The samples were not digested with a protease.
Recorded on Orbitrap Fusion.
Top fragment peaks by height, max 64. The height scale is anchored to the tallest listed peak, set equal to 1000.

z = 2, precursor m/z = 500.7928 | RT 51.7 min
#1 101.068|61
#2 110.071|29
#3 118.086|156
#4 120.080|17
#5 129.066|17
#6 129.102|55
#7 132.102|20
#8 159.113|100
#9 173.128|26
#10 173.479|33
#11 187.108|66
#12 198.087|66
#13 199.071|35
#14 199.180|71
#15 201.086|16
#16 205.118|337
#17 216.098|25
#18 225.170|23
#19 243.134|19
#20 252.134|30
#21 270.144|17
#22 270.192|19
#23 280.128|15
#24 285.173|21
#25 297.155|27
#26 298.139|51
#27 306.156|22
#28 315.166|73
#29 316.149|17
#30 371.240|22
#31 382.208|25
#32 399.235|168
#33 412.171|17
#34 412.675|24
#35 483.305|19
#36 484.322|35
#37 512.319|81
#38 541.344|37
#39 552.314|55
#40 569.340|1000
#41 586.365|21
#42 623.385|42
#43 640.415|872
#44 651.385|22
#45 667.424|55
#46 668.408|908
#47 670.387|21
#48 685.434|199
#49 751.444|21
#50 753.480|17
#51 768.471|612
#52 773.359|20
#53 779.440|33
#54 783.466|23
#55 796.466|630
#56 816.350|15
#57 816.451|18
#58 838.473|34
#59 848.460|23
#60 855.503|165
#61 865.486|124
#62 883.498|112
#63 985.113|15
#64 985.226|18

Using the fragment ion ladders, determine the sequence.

Precursor at m/z 500.7928 and 2+, hence neutral mass 999.571 Da.

b ions read from the N-terminal end; the starting point is a proton (1.007):
b2 270.192: +269.185 = tentatively L/I + R, order unknown
b3 399.235: +129.043 = E
b4 512.319: +113.084 = L/I
b5 569.340: +57.021 = G
b6 668.408: +99.068 = V
b7 796.466: +128.058 = Q
b8 883.498: +87.032 = S
The gap from the last b ion to the whole peptide (MH+, less water) is 99.07, which corresponds to V

The steps fix <269.185>ELGVQSV, where a mass stands for residues that they leave open. Leu and Ile weigh the same, so both are written L.

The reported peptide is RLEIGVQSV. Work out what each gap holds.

- RL: calculated 269.185, observed 269.185
Whole peptide: calculated 999.571 Da, measured 999.571.

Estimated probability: 99%
Peaks accounted for: [(118.086, "y1"), (205.118, "y2"), (270.192, "b2"), (399.235, "b3"), (512.319, "b4"), (569.340, "b5"), (285.173, "b5++"), (668.408, "b6"), (796.466, "b7"), (883.498, "b8"), (187.108, "y2-H2O"), (315.166, "y3-H2O"), (316.149, "y3-NH3"), (382.208, "b3-NH3"), (552.314, "b5-NH3"), (651.385, "b6-NH3"), (779.440, "b7-NH3"), (865.486, "b8-H2O"), (371.240, "a3"), (484.322, "a4"), (541.344, "a5"), (640.415, "a6"), (768.471, "a7"), (855.503, "a8"), (198.087, "internal-QS-H2O"), (216.098, "internal-QS"), (243.134, "internal-LE")]